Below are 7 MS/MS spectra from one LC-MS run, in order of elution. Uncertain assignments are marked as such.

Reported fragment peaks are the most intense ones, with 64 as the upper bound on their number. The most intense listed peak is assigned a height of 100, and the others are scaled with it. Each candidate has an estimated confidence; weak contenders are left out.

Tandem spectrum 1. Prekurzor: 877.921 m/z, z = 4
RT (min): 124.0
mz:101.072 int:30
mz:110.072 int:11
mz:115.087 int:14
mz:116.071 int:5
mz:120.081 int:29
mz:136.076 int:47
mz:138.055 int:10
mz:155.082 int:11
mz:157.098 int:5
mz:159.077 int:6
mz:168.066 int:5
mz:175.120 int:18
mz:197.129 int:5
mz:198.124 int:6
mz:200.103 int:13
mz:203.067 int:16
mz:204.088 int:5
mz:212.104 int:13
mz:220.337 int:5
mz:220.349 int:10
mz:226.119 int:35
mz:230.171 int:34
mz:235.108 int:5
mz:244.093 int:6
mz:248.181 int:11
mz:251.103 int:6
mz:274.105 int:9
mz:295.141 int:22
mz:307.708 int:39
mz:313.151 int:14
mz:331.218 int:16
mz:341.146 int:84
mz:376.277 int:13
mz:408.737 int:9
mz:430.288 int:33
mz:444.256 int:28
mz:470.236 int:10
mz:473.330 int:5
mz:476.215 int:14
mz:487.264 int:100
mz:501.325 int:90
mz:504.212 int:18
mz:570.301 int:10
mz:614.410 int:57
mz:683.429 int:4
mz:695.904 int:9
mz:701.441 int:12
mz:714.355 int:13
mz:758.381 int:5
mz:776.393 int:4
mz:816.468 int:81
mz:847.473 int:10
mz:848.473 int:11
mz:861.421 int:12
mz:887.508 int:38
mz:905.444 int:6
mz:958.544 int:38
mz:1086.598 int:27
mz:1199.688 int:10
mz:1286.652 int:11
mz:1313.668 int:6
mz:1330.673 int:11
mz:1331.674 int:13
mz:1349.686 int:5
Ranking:
1. (tmt)-SLFLEQSSAGQYTNSDEEDGYAWPEVK(tmt) | 0.40
Peak labels:
mz:101.072 int:30 "imm. Q"
mz:110.072 int:11 "?"
mz:115.087 int:14 "?"
mz:116.071 int:5 "?"
mz:120.081 int:29 "imm. F"
mz:136.076 int:47 "imm. Y"
mz:138.055 int:10 "?"
mz:155.082 int:11 "?"
mz:157.098 int:5 "?"
mz:159.077 int:6 "?"
mz:168.066 int:5 "?"
mz:175.120 int:18 "?"
mz:197.129 int:5 "?"
mz:198.124 int:6 "?"
mz:200.103 int:13 "?"
mz:203.067 int:16 "?"
mz:204.088 int:5 "?"
mz:212.104 int:13 "?"
mz:220.337 int:5 "?"
mz:220.349 int:10 "?"
mz:226.119 int:35 "?"
mz:230.171 int:34 "whole tag"
mz:235.108 int:5 "?"
mz:244.093 int:6 "?"
mz:248.181 int:11 "?"
mz:251.103 int:6 "?"
mz:274.105 int:9 "?"
mz:295.141 int:22 "?"
mz:307.708 int:39 "?"
mz:313.151 int:14 "?"
mz:331.218 int:16 "?"
mz:341.146 int:84 "?"
mz:376.277 int:13 "y(1)"
mz:408.737 int:9 "?"
mz:430.288 int:33 "b(2)"
mz:444.256 int:28 "y(5)^2+"
mz:470.236 int:10 "?"
mz:473.330 int:5 "?"
mz:476.215 int:14 "?"
mz:487.264 int:100 "?"
mz:501.325 int:90 "?"
mz:504.212 int:18 "?"
mz:570.301 int:10 "?"
mz:614.410 int:57 "?"
mz:683.429 int:4 "y(4)-18"
mz:695.904 int:9 "?"
mz:701.441 int:12 "y(4)"
mz:714.355 int:13 "?"
mz:758.381 int:5 "?"
mz:776.393 int:4 "y(11)^2+"
mz:816.468 int:81 "?"
mz:847.473 int:10 "?"
mz:848.473 int:11 "?"
mz:861.421 int:12 "?"
mz:887.508 int:38 "y(5)"
mz:905.444 int:6 "?"
mz:958.544 int:38 "y(6)"
mz:1086.598 int:27 "?"
mz:1199.688 int:10 "?"
mz:1286.652 int:11 "?"
mz:1313.668 int:6 "?"
mz:1330.673 int:11 "?"
mz:1331.674 int:13 "?"
mz:1349.686 int:5 "?"

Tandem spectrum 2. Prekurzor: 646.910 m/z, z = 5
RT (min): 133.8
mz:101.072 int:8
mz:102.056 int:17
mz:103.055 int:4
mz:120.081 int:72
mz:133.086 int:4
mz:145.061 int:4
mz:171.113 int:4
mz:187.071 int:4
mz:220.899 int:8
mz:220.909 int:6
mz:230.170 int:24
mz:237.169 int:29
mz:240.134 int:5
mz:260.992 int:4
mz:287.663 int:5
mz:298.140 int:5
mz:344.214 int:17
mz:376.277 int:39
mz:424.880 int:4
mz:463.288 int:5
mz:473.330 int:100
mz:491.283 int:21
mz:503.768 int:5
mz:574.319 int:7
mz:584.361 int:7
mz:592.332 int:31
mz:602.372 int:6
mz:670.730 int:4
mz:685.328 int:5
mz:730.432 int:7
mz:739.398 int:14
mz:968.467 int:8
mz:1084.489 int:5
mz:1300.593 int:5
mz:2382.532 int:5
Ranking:
1. (tmt)-NFTFNDDFS(ph)PSSTSSADLSGLGAEPK(tmt) selected as M+1 | 0.35
2. (tmt)-NFTFNDDFSPS(ph)STSSADLSGLGAEPK(tmt) selected as M+1 | 0.10
3. (tmt)-NFTFNDDFSPSSTSSADLS(ph)GLGAEPK(tmt) selected as M+1 | 0.10
4. (tmt)-NFTFNDDFSPSSTS(ph)SADLSGLGAEPK(tmt) selected as M+1 | 0.10
Peak labels (best match):
mz:101.072 int:8 "?"
mz:102.056 int:17 "imm. E"
mz:103.055 int:4 "?"
mz:120.081 int:72 "imm. F"
mz:133.086 int:4 "?"
mz:145.061 int:4 "int. SG"
mz:171.113 int:4 "int. GL"
mz:187.071 int:4 "int. AD"
mz:220.899 int:8 "?"
mz:220.909 int:6 "?"
mz:230.170 int:24 "whole tag"
mz:237.169 int:29 "y(2)^2+"
mz:240.134 int:5 "?"
mz:260.992 int:4 "?"
mz:287.663 int:5 "?"
mz:298.140 int:5 "int. AEP"
mz:344.214 int:17 "b(1)"
mz:376.277 int:39 "y(1)"
mz:424.880 int:4 "?"
mz:463.288 int:5 "a(2)"
mz:473.330 int:100 "y(2)"
mz:491.283 int:21 "b(2)"
mz:503.768 int:5 "?"
mz:574.319 int:7 "b(3)-18"
mz:584.361 int:7 "y(3)-18"
mz:592.332 int:31 "b(3)"
mz:602.372 int:6 "y(3)"
mz:670.730 int:4 "?"
mz:685.328 int:5 "?"
mz:730.432 int:7 "y(5)"
mz:739.398 int:14 "b(4)"
mz:968.467 int:8 "b(6)"
mz:1084.489 int:5 "?"
mz:1300.593 int:5 "?"
mz:2382.532 int:5 "?"

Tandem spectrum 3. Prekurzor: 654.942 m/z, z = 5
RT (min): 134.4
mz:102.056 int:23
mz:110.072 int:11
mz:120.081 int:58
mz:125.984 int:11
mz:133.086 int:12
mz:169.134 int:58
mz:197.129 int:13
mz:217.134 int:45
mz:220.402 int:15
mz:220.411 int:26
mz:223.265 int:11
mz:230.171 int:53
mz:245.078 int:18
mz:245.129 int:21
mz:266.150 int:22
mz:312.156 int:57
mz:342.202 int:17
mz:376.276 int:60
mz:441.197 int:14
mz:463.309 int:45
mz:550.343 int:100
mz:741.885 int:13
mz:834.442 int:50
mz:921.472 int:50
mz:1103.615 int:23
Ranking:
1. (tmt)-VSTTTDSPVS(ph)PAQAASPFIPVDELSSK(tmt) selected as M+1 | 0.55
2. (tmt)-VSTTTDSPVSPAQAAS(ph)PFIPVDELSSK(tmt) selected as M+1 | 0.05
Peak labels (best match):
mz:102.056 int:23 "imm. E"
mz:110.072 int:11 "?"
mz:120.081 int:58 "imm. F"
mz:125.984 int:11 "?"
mz:133.086 int:12 "?"
mz:169.134 int:58 "int. PV-28"
mz:197.129 int:13 "int. PV"
mz:217.134 int:45 "int. PF-28"
mz:220.402 int:15 "?"
mz:220.411 int:26 "?"
mz:223.265 int:11 "?"
mz:230.171 int:53 "whole tag"
mz:245.078 int:18 "int. DE"
mz:245.129 int:21 "int. PF"
mz:266.150 int:22 "?"
mz:312.156 int:57 "int. PVD"
mz:342.202 int:17 "?"
mz:376.276 int:60 "y(1)"
mz:441.197 int:14 "int. PVDE"
mz:463.309 int:45 "y(2)"
mz:550.343 int:100 "y(3)"
mz:741.885 int:13 "?"
mz:834.442 int:50 "b(6)"
mz:921.472 int:50 "b(7)"
mz:1103.615 int:23 "y(8)"

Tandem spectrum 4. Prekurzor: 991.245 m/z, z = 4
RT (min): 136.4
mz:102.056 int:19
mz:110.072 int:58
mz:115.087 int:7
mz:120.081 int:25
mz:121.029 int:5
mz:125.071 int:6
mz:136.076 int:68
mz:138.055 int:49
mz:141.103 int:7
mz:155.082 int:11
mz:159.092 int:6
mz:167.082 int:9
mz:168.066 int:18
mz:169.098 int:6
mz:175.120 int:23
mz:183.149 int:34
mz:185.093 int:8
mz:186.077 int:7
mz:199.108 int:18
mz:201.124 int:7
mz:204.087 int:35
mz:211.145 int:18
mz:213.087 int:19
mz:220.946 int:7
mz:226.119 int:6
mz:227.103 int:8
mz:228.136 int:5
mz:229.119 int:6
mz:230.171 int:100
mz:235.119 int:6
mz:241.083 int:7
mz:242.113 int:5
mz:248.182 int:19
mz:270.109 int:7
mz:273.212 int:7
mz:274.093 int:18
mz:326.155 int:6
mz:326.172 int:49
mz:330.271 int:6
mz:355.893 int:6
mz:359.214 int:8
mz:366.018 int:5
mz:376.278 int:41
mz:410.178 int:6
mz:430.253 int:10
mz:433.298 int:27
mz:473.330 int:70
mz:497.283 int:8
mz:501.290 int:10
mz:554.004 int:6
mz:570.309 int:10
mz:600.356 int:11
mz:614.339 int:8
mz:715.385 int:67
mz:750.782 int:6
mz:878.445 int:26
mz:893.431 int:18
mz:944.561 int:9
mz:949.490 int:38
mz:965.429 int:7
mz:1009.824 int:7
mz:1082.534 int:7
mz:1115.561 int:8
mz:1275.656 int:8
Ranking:
1. (tmt)-EAAVDYAPIDITVNLDAGASHGPLQPDSASDS(ph)PK(tmt) selected as M+2 | 0.35
2. (tmt)-EAAVDYAPIDIT(ph)VNLDAGASHGPLQPDSASDSPK(tmt) selected as M+2 | 0.15
3. (tmt)-EAAVDYAPIDITVNLDAGASHGPLQPDSAS(ph)DSPK(tmt) selected as M+2 | 0.15
4. (tmt)-EAAVDYAPIDITVNLDAGAS(ph)HGPLQPDSASDSPK(tmt) selected as M+2 | 0.10
Peak labels (best match):
mz:102.056 int:19 "imm. E"
mz:110.072 int:58 "imm. H"
mz:115.087 int:7 "?"
mz:120.081 int:25 "?"
mz:121.029 int:5 "?"
mz:125.071 int:6 "?"
mz:136.076 int:68 "imm. Y"
mz:138.055 int:49 "?"
mz:141.103 int:7 "?"
mz:155.082 int:11 "?"
mz:159.092 int:6 "?"
mz:167.082 int:9 "?"
mz:168.066 int:18 "?"
mz:169.098 int:6 "?"
mz:175.120 int:23 "?"
mz:183.149 int:34 "?"
mz:185.093 int:8 "?"
mz:186.077 int:7 "?"
mz:199.108 int:18 "?"
mz:201.124 int:7 "?"
mz:204.087 int:35 "?"
mz:211.145 int:18 "?"
mz:213.087 int:19 "?"
mz:220.946 int:7 "?"
mz:226.119 int:6 "?"
mz:227.103 int:8 "?"
mz:228.136 int:5 "?"
mz:229.119 int:6 "?"
mz:230.171 int:100 "whole tag"
mz:235.119 int:6 "?"
mz:241.083 int:7 "?"
mz:242.113 int:5 "?"
mz:248.182 int:19 "?"
mz:270.109 int:7 "?"
mz:273.212 int:7 "?"
mz:274.093 int:18 "?"
mz:326.155 int:6 "?"
mz:326.172 int:49 "int. PID"
mz:330.271 int:6 "?"
mz:355.893 int:6 "?"
mz:359.214 int:8 "b(1)"
mz:366.018 int:5 "?"
mz:376.278 int:41 "y(1)"
mz:410.178 int:6 "?"
mz:430.253 int:10 "b(2)"
mz:433.298 int:27 "?"
mz:473.330 int:70 "y(2)"
mz:497.283 int:8 "?"
mz:501.290 int:10 "b(3)"
mz:554.004 int:6 "?"
mz:570.309 int:10 "?"
mz:600.356 int:11 "b(4)"
mz:614.339 int:8 "?"
mz:715.385 int:67 "b(5)"
mz:750.782 int:6 "?"
mz:878.445 int:26 "b(6)"
mz:893.431 int:18 "?"
mz:944.561 int:9 "?"
mz:949.490 int:38 "b(7)"
mz:965.429 int:7 "?"
mz:1009.824 int:7 "?"
mz:1082.534 int:7 "y(29)^3+"
mz:1115.561 int:8 "?"
mz:1275.656 int:8 "?"

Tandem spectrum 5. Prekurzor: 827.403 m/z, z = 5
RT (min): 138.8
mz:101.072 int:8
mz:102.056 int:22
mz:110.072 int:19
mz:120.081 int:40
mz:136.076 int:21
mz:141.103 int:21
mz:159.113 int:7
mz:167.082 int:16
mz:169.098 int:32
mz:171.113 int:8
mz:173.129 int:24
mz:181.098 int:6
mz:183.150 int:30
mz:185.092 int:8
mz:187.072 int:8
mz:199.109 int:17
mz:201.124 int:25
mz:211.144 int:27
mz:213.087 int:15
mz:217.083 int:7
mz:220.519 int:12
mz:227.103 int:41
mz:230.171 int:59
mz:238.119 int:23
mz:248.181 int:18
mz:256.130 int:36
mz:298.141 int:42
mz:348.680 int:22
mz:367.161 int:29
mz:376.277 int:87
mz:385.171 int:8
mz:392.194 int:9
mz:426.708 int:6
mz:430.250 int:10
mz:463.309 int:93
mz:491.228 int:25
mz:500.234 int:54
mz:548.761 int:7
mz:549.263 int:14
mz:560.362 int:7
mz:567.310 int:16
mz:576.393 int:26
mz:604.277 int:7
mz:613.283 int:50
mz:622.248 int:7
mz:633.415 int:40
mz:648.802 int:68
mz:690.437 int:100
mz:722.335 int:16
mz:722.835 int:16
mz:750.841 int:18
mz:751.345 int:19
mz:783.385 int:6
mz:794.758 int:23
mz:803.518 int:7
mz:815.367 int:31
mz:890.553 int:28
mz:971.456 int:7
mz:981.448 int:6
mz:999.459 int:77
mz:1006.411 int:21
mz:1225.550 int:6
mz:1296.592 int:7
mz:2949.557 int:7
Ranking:
1. (tmt)-EAHESSEPEAFGEPASEGES(ph)PGPDPLLSVSLGGLSK(tmt) selected as M+1 | 0.50
2. (tmt)-EAHESSEPEAFGEPASEGESPGPDPLLS(ph)VSLGGLSK(tmt) selected as M+1 | 0.30
3. (tmt)-EAHESSEPEAFGEPAS(ph)EGESPGPDPLLSVSLGGLSK(tmt) selected as M+1 | 0.15
Peak labels (best match):
mz:101.072 int:8 "?"
mz:102.056 int:22 "imm. E"
mz:110.072 int:19 "imm. H"
mz:120.081 int:40 "imm. F"
mz:136.076 int:21 "?"
mz:141.103 int:21 "int. PA-28"
mz:159.113 int:7 "?"
mz:167.082 int:16 "?"
mz:169.098 int:32 "int. PA"
mz:171.113 int:8 "int. LG"
mz:173.129 int:24 "int. LS-28"
mz:181.098 int:6 "?"
mz:183.150 int:30 "int. PL-28"
mz:185.092 int:8 "int. PD-28"
mz:187.072 int:8 "int. GE"
mz:199.109 int:17 "int. EP-28"
mz:201.124 int:25 "int. LS"
mz:211.144 int:27 "int. PL"
mz:213.087 int:15 "int. PD"
mz:217.083 int:7 "int. ES"
mz:220.519 int:12 "?"
mz:227.103 int:41 "int. EP"
mz:230.171 int:59 "whole tag"
mz:238.119 int:23 "int. PAS-18"
mz:248.181 int:18 "?"
mz:256.130 int:36 "int. PAS"
mz:298.141 int:42 "int. PEA"
mz:348.680 int:22 "b(4)^2+"
mz:367.161 int:29 "int. PGPD"
mz:376.277 int:87 "y(1)"
mz:385.171 int:8 "int. EPAS"
mz:392.194 int:9 "b(5)^2+"
mz:426.708 int:6 "b(6)-18^2+"
mz:430.250 int:10 "b(2)"
mz:463.309 int:93 "y(2)"
mz:491.228 int:25 "b(7)-18^2+"
mz:500.234 int:54 "b(7)^2+"
mz:548.761 int:7 "b(8)^2+"
mz:549.263 int:14 "b(8)^2+ M+1"
mz:560.362 int:7 "?"
mz:567.310 int:16 "b(3)"
mz:576.393 int:26 "y(3)"
mz:604.277 int:7 "b(9)-18^2+"
mz:613.283 int:50 "b(9)^2+"
mz:622.248 int:7 "?"
mz:633.415 int:40 "y(4)"
mz:648.802 int:68 "b(10)^2+"
mz:690.437 int:100 "y(5)"
mz:722.335 int:16 "b(11)^2+"
mz:722.835 int:16 "b(11)^2+ M+1"
mz:750.841 int:18 "b(12)^2+"
mz:751.345 int:19 "b(12)^2+ M+1"
mz:783.385 int:6 "b(5)"
mz:794.758 int:23 "?"
mz:803.518 int:7 "y(6)"
mz:815.367 int:31 "b(13)^2+"
mz:890.553 int:28 "y(7)"
mz:971.456 int:7 "?"
mz:981.448 int:6 "b(7)-18"
mz:999.459 int:77 "b(7)"
mz:1006.411 int:21 "?"
mz:1225.550 int:6 "b(9)"
mz:1296.592 int:7 "b(10)"
mz:2949.557 int:7 "?"

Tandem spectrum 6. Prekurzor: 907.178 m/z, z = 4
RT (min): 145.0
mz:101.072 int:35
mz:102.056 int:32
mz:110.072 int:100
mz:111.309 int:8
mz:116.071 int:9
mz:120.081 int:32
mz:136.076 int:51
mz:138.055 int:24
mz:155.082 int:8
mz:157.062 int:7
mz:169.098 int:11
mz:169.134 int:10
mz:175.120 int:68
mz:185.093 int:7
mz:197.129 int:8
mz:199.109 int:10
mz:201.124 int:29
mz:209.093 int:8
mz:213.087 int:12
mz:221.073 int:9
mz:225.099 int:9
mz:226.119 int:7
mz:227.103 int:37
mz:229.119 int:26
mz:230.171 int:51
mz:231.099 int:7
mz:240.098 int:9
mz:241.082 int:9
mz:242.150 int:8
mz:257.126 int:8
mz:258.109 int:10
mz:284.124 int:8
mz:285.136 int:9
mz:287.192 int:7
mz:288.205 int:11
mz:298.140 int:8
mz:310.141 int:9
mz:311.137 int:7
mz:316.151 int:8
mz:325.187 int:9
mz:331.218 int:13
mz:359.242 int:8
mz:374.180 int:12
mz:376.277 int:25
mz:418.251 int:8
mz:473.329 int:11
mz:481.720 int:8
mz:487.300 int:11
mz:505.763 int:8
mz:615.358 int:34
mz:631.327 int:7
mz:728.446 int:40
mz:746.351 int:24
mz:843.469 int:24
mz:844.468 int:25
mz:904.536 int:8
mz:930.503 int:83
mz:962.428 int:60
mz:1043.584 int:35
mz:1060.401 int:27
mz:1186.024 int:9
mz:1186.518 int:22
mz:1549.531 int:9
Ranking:
1. (tmt)-TSS(ph)GSDTDIYSFHSATEQEDLLSDIQQAIR selected as M+2 | 0.50
2. (tmt)-TSSGS(ph)DTDIYSFHSATEQEDLLSDIQQAIR selected as M+2 | 0.25
3. (tmt)-TS(ph)SGSDTDIYSFHSATEQEDLLSDIQQAIR selected as M+2 | 0.05
Peak labels (best match):
mz:101.072 int:35 "imm. Q"
mz:102.056 int:32 "imm. E"
mz:110.072 int:100 "imm. H"
mz:111.309 int:8 "?"
mz:116.071 int:9 "?"
mz:120.081 int:32 "imm. F"
mz:136.076 int:51 "imm. Y"
mz:138.055 int:24 "?"
mz:155.082 int:8 "?"
mz:157.062 int:7 "?"
mz:169.098 int:11 "?"
mz:169.134 int:10 "?"
mz:175.120 int:68 "y(1)"
mz:185.093 int:7 "?"
mz:197.129 int:8 "?"
mz:199.109 int:10 "?"
mz:201.124 int:29 "int. LS"
mz:209.093 int:8 "?"
mz:213.087 int:12 "int. TE-18"
mz:221.073 int:9 "?"
mz:225.099 int:9 "int. HS"
mz:226.119 int:7 "?"
mz:227.103 int:37 "?"
mz:229.119 int:26 "int. DI"
mz:230.171 int:51 "whole tag"
mz:231.099 int:7 "int. TE"
mz:240.098 int:9 "int. EQ-18"
mz:241.082 int:9 "?"
mz:242.150 int:8 "int. IQ"
mz:257.126 int:8 "int. QQ"
mz:258.109 int:10 "int. EQ"
mz:284.124 int:8 "?"
mz:285.136 int:9 "int. FH"
mz:287.192 int:7 "?"
mz:288.205 int:11 "y(2)"
mz:298.140 int:8 "int. LSD-18"
mz:310.141 int:9 "?"
mz:311.137 int:7 "?"
mz:316.151 int:8 "int. LSD"
mz:325.187 int:9 "?"
mz:331.218 int:13 "b(1)"
mz:359.242 int:8 "y(3)"
mz:374.180 int:12 "?"
mz:376.277 int:25 "?"
mz:418.251 int:8 "b(2)"
mz:473.329 int:11 "?"
mz:481.720 int:8 "?"
mz:487.300 int:11 "y(4)"
mz:505.763 int:8 "?"
mz:615.358 int:34 "y(5)"
mz:631.327 int:7 "b(5)-98"
mz:728.446 int:40 "y(6)"
mz:746.351 int:24 "b(6)-98"
mz:843.469 int:24 "y(7)"
mz:844.468 int:25 "y(7) M+1"
mz:904.536 int:8 "?"
mz:930.503 int:83 "y(8)"
mz:962.428 int:60 "b(8)-98"
mz:1043.584 int:35 "y(9)"
mz:1060.401 int:27 "b(8)"
mz:1186.024 int:9 "?"
mz:1186.518 int:22 "?"
mz:1549.531 int:9 "?"

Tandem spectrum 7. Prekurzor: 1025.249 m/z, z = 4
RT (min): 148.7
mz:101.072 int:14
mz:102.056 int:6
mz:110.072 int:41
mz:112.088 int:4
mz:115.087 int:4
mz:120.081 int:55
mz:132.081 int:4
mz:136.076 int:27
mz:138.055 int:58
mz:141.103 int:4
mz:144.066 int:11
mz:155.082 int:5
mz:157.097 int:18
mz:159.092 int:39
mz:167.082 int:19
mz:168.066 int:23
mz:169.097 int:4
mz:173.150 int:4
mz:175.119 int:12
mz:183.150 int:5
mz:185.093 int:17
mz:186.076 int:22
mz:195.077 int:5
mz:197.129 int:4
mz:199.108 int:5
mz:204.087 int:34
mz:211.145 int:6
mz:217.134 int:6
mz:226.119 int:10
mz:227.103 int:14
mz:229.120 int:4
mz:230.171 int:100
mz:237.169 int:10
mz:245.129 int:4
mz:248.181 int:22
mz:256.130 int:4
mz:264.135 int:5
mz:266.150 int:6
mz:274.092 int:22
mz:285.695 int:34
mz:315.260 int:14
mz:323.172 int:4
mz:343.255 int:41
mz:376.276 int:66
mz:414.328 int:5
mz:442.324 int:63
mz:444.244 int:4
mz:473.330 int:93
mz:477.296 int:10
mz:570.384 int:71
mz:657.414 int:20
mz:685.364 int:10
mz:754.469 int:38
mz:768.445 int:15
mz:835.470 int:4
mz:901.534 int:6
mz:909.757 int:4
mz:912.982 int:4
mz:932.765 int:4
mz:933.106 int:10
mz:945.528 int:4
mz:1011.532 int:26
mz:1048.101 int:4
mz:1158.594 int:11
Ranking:
1. (tmt)-LVPNDGADFPEHS(ph)SYGRNSLEDNSWVFPSPPK(tmt) selected as M+1 | 0.20
2. (tmt)-LVPNDGADFPEHSSYGRNS(ph)LEDNSWVFPSPPK(tmt) selected as M+1 | 0.20
3. (tmt)-LVPNDGADFPEHSSYGRNSLEDNS(ph)WVFPSPPK(tmt) selected as M+1 | 0.15
4. (tmt)-LVPNDGADFPEHSS(ph)YGRNSLEDNSWVFPSPPK(tmt) selected as M+1 | 0.15
Peak labels (best match):
mz:101.072 int:14 "?"
mz:102.056 int:6 "imm. E"
mz:110.072 int:41 "imm. H"
mz:112.088 int:4 "imm. R-17"
mz:115.087 int:4 "?"
mz:120.081 int:55 "imm. F"
mz:132.081 int:4 "?"
mz:136.076 int:27 "imm. Y"
mz:138.055 int:58 "?"
mz:141.103 int:4 "?"
mz:144.066 int:11 "?"
mz:155.082 int:5 "?"
mz:157.097 int:18 "int. PS-28"
mz:159.092 int:39 "imm. W"
mz:167.082 int:19 "int. PS-18"
mz:168.066 int:23 "?"
mz:169.097 int:4 "?"
mz:173.150 int:4 "?"
mz:175.119 int:12 "?"
mz:183.150 int:5 "?"
mz:185.093 int:17 "int. PS"
mz:186.076 int:22 "?"
mz:195.077 int:5 "?"
mz:197.129 int:4 "int. VP"
mz:199.108 int:5 "int. PE-28"
mz:204.087 int:34 "?"
mz:211.145 int:6 "?"
mz:217.134 int:6 "int. FP-28"
mz:226.119 int:10 "?"
mz:227.103 int:14 "int. PE"
mz:229.120 int:4 "?"
mz:230.171 int:100 "whole tag"
mz:237.169 int:10 "y(2)^2+"
mz:245.129 int:4 "int. FP"
mz:248.181 int:22 "?"
mz:256.130 int:4 "?"
mz:264.135 int:5 "?"
mz:266.150 int:6 "?"
mz:274.092 int:22 "?"
mz:285.695 int:34 "y(3)^2+"
mz:315.260 int:14 "a(1)"
mz:323.172 int:4 "?"
mz:343.255 int:41 "b(1)"
mz:376.276 int:66 "y(1)"
mz:414.328 int:5 "a(2)"
mz:442.324 int:63 "b(2)"
mz:444.244 int:4 "?"
mz:473.330 int:93 "y(2)"
mz:477.296 int:10 "?"
mz:570.384 int:71 "y(3)"
mz:657.414 int:20 "y(4)"
mz:685.364 int:10 "?"
mz:754.469 int:38 "y(5)"
mz:768.445 int:15 "b(5)"
mz:835.470 int:4 "?"
mz:901.534 int:6 "y(6)"
mz:909.757 int:4 "?"
mz:912.982 int:4 "?"
mz:932.765 int:4 "?"
mz:933.106 int:10 "?"
mz:945.528 int:4 "?"
mz:1011.532 int:26 "b(8)"
mz:1048.101 int:4 "?"
mz:1158.594 int:11 "b(9)"

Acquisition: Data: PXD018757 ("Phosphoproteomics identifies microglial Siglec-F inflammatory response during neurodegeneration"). Organism: Mus musculus. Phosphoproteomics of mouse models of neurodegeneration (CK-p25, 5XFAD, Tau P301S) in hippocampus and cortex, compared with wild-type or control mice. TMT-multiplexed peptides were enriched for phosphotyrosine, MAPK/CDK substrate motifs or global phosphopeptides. Experimental condition: method: TMT labelled, phosphopeptide enrichment, LC-MS/MS. Cleavage enzyme: trypsin. Tandem mass spectra were obtained by HCD.